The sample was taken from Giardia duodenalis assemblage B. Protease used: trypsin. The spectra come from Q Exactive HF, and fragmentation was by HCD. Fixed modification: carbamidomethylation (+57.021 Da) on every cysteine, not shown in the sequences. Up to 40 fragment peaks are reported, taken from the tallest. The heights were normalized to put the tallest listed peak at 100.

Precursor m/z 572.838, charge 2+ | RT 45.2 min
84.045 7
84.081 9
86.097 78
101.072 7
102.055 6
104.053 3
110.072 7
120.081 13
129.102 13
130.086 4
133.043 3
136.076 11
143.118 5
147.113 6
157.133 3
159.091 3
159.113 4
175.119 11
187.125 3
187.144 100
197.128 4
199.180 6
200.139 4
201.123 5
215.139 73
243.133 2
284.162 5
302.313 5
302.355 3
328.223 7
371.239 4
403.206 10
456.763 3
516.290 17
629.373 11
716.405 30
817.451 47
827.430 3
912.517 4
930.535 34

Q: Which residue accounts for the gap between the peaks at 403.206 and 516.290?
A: Between the peaks lies a gap of 113.084, matching leucine or isoleucine (L/I), for which the residue mass is 113.084.

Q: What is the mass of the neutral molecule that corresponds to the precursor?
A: 1143.661 Da, calculated as (m/z − 1.00728) × 2.

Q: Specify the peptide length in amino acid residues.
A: Residue count: 10.

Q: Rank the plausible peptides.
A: TLLTSLLNNR
Confidence in the match: 0.99

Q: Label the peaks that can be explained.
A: 175.119 = y1, 403.206 = y3, 516.290 = y4, 629.373 = y5, 716.405 = y6, 817.451 = y7, 930.535 = y8, 215.139 = b2, 328.223 = b3, 912.517 = y8-H2O, 456.763 = y8-H2O^2+, 197.128 = b2-H2O, 187.144 = a2, 201.123 = int. SL, 86.097 = imm(L/I)

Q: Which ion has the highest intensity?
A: The peak at m/z 187.144 is the ion a2, which here means the first 2 residues (TL), charge 1+, minus CO.

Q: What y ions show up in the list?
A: y1, y3, y4, y5, y6, y7 and y8.